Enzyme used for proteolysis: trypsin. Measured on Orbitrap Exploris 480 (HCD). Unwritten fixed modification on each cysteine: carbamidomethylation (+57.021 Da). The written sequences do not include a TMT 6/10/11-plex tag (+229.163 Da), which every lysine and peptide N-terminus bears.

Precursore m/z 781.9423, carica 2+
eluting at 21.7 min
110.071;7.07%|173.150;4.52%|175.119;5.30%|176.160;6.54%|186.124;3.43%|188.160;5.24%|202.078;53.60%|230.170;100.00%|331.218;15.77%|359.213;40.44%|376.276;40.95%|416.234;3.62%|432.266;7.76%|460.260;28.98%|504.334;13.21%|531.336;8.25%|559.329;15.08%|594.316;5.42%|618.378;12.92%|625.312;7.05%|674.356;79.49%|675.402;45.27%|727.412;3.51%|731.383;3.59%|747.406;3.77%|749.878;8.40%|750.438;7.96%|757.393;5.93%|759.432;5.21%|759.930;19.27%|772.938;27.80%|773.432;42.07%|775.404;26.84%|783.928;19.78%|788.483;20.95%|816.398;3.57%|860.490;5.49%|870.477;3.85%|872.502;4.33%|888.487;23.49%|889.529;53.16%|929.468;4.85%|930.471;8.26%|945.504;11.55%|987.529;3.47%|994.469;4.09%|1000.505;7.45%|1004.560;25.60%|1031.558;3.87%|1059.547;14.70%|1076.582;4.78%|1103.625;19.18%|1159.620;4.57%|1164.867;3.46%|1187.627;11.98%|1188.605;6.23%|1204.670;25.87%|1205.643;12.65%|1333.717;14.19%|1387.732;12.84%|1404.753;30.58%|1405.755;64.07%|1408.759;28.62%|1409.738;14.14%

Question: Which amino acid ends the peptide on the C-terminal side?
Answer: K (lysine).

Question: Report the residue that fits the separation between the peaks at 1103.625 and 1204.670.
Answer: Observed 101.045, residue mass 101.048, matched to threonine (T).

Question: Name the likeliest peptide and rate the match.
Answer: {"ETVDTLGNQK": "near certain, 99%"}

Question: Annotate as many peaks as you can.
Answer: whole tag (230.170); a1 (331.218); b1 (359.213); y1 (376.276); a2 (432.266); b2 (460.260); y2 (504.334); a3 (531.336); b3 (559.329); y3 (618.378); b4 (674.356); y4 (675.402); a5 (747.406); b5-18 (757.393); prec-18^2+ (772.938); prec-17^2+ (773.432); b5 (775.404); y5 (788.483); a6 (860.490); b6-18 (870.477); y6-17 (872.502); b6 (888.487); y6 (889.529); b7 (945.504); y7-17 (987.529); y7 (1004.560); a8 (1031.558); b8 (1059.547); y8 (1103.625); y9 (1204.670)

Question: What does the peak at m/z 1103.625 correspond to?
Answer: m/z 1103.625 = y8; the last 8 residues (VDTLGNQK), charge 1+.

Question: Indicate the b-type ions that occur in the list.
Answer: b1, b2, b3, b4, b5, b6, b7 and b8.